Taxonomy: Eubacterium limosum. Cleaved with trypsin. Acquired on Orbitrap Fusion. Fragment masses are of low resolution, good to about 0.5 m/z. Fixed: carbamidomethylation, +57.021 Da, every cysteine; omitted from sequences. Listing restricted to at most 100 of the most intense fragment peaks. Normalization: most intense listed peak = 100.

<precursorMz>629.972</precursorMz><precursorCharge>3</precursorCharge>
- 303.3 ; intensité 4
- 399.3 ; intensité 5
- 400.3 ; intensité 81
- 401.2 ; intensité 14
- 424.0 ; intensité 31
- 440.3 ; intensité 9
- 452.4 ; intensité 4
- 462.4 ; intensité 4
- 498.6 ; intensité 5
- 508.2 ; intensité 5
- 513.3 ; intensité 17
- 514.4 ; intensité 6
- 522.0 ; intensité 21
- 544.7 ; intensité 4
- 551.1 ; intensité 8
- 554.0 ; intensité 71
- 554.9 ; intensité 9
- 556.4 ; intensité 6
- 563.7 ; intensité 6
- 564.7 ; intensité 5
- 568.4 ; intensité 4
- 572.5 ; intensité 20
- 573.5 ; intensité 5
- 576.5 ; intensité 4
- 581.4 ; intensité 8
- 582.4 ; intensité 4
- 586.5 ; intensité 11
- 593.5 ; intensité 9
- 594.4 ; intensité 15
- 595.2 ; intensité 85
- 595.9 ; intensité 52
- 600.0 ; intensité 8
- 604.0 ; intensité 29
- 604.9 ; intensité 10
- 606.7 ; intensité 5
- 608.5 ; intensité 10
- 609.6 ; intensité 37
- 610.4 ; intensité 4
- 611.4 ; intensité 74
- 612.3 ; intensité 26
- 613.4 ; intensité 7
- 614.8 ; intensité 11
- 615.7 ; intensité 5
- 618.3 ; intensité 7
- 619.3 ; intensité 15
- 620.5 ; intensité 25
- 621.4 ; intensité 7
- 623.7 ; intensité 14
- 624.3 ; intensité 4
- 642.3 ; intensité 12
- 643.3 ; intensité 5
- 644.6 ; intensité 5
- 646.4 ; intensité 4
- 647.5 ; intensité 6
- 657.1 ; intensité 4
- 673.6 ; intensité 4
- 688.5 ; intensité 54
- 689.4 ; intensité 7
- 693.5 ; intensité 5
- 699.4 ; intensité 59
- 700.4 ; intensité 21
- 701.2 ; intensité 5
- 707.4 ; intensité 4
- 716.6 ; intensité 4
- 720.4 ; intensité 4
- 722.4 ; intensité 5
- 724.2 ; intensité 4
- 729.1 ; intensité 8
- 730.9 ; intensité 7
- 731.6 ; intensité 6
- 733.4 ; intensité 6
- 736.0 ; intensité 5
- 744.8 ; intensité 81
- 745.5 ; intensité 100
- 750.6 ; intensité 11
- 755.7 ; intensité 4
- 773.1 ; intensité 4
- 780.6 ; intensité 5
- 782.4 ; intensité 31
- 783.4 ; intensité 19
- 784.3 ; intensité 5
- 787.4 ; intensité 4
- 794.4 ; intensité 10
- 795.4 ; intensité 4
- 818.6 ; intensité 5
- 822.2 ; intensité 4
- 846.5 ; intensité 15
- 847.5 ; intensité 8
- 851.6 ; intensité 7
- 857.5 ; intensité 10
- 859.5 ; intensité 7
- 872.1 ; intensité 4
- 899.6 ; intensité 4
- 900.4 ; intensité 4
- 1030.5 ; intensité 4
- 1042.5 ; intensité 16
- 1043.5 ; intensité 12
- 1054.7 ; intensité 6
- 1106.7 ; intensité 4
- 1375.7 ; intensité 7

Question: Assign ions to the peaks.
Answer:
303.3 y2 +QR
400.3 y3 +P
513.3 y4 +I
642.3 y5 +E
699.4 y6 +G
846.5 y7 +F
424.0 y7(2+)
1106.7 y9 +PY
554.0 y9(2+)
618.3 y10(2+) +E
782.4 b6
440.3 b7(2+) +P
1042.5 b8 +Y
522.0 b8(2+)
595.2 b9(2+) +F
1375.7 b11 +GE
688.5 b11(2+)
744.8 b12(2+) +I
586.5 b9-H2O(2+)
614.8 b10-H2O(2+)
857.5 b14(2+) or y14-H2O(2+)
514.4 y4 iso1
643.3 y5 iso1
700.4 y6 iso1
783.4 b6 iso1
847.5 y7 iso1
1043.5 b8 iso1

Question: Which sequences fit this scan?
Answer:
* RFDSFEPYFGEIPQR (confidence 0.99)

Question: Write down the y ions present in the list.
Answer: y2, y3, y4, y5, y6, y7, y9 and y10.

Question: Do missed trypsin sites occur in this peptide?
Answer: The missed-cleavage count is 1, with no cut after R1.